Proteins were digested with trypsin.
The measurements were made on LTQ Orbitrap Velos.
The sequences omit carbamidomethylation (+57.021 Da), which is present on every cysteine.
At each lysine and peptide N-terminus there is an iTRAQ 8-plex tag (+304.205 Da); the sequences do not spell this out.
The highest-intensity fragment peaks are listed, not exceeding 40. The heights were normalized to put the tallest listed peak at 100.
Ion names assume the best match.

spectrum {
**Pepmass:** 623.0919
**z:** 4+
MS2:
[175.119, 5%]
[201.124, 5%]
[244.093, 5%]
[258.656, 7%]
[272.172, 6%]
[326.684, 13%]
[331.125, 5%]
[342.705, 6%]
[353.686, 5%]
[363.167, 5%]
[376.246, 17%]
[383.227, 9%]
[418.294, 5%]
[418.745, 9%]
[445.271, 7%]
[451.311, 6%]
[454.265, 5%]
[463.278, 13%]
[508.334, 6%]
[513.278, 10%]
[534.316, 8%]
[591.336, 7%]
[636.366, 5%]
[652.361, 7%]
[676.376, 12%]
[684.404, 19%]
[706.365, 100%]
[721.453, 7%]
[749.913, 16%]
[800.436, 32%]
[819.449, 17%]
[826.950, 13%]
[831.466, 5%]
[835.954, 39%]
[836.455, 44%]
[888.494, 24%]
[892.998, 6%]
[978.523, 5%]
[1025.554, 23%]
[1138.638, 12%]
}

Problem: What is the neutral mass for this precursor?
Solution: That works out to 2488.338 Da: (m/z − 1.00728) × 4.

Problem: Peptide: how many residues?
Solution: A total of 21 residues.

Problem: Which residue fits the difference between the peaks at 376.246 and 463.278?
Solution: The difference is 87.032, which corresponds to serine (S), residue mass 87.032.

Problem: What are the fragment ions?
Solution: 175.119 [y1], 684.404 [y6], 342.705 [y6++], 831.466 [y7], 888.494 [y8], 1025.554 [y9], 513.278 [y9++], 1138.638 [y10], 676.376 [y12++], 749.913 [y13++], 800.436 [y14++], 835.954 [y15++], 978.523 [y18++], 376.246 [b1], 463.278 [b2], 534.316 [b3], 591.336 [b4], 706.365 [b5], 819.449 [b6], 826.950 [y15-H2O++], 445.271 [b2-H2O], 244.093 [int. AGD], 331.125 [int. SAGD], 363.167 [int. TFN], 836.455 [y15++ iso1]

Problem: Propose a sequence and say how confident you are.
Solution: ASAGDIATFNVLHGFPEALVR
Confidence in the match: near certain

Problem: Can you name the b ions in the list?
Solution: b1, b2, b3, b4, b5 and b6.

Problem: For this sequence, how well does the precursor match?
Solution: Expected m/z 623.0918; deviation +0.2 ppm.

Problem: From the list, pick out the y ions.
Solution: y1, y6, y7, y8, y9, y10, y12, y13, y14, y15 and y18.

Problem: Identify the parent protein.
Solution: V-type proton ATPase subunit (PHATR_21030, B5Y3H8), residues 8 to 28.